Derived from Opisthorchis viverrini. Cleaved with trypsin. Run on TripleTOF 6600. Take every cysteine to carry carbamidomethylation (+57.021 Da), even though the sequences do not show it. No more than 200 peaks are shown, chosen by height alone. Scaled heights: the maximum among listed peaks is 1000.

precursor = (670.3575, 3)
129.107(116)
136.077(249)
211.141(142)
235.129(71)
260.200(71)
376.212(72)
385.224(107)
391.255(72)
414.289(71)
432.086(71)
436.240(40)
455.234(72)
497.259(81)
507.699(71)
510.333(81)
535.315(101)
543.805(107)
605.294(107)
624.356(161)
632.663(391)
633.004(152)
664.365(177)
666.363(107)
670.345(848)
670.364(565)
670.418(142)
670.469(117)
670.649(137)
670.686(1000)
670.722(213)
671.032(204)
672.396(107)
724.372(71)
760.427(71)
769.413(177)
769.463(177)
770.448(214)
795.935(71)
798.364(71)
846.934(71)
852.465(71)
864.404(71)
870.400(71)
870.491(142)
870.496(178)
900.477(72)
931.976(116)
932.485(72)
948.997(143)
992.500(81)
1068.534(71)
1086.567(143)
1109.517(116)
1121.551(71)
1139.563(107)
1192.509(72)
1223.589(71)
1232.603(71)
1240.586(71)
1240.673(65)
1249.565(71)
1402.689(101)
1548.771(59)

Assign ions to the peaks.
670.364 [parent^3] | 632.663 [y17^3] | 136.077 [immonium Y] | 664.365 [parent-18^3] | 769.413 [y7] | 633.004 [y17^3 M+1] | 1086.567 [y10] | 211.141 [b2] | 870.491 [y8] | 931.976 [b17^2] | 385.224 [y7^2] | 543.805 [y10^2] | 672.396 [y6] | 1139.563 [b10] | 535.315 [y5] | 992.500 [b9-18] | 932.485 [b17^2 M+1] | 260.200 [y2] | 760.427 [b7] | 795.935 [y14^2] | 846.934 [b15^2] | 852.465 [y8-18] | 1068.534 [y10-18] | 1121.551 [b10-18] | 1232.603 [y11-17] | 1240.586 [b11]

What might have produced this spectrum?
IPAHEVLYSETPHFAGLK [high, 99%]